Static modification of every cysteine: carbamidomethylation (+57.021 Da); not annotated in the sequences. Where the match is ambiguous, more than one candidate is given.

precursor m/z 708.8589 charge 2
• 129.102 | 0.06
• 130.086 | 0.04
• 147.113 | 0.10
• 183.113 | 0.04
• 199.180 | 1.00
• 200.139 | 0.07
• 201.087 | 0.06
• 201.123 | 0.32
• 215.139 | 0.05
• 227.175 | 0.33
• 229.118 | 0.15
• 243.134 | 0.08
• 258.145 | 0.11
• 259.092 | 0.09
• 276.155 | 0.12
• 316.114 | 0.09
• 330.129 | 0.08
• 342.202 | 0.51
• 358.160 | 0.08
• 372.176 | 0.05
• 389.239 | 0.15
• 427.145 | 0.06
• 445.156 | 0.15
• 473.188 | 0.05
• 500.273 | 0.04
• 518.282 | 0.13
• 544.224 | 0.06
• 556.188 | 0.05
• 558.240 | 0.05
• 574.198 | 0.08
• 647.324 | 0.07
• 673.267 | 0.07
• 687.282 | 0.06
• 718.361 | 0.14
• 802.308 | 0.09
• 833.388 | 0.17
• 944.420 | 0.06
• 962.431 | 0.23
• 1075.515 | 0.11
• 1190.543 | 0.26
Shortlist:
- LLDIEDAEEIEK (0.99)
Modified residues: none | Monoisotopic mass: 1415.7032 Da | Bonds covered: 10 of 11 | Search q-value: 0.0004 | Neutral mass: 1415.703 Da
Peak assignments:
- y_1, 147.113
- y_2, 276.155
- y_3, 389.239
- y_4, 518.282
- y_5, 647.324
- y_6, 718.361
- y_7, 833.388
- y_8, 962.431
- y_9, 1075.515
- y_10, 1190.543
- b_2, 227.175
- b_3, 342.202
- y_1-H2O, 129.102
- y_1-NH3, 130.086
- y_2-H2O, 258.145
- y_4-H2O, 500.273
- y_8-H2O, 944.420
- a_2, 199.180
- int. AE, 201.087
- int. LD-CO, 201.123
- int. IE-CO, 215.139
- int. LD, 229.118
- int. IE, 243.134
- int. EE, 259.092
- int. EDA, 316.114
- int. AEE, 330.129
- int. DIE, 358.160
- int. EEI, 372.176
- int. EDAE, 445.156
- int. DIED, 473.188

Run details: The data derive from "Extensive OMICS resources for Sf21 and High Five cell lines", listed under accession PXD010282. The study covers Spodoptera frugiperda and Trichoplusia ni. Sample conditions: strain: Sf21; material: cells; extract: tryptic peptides, high pH reversed-phase prefractionated; method: MaxQuant Andromeda peak list, HCD FTMS. Proteins were digested with trypsin. These are deconvoluted peaks, so an ion of higher charge, the precursor included, can appear at its 1+ m/z.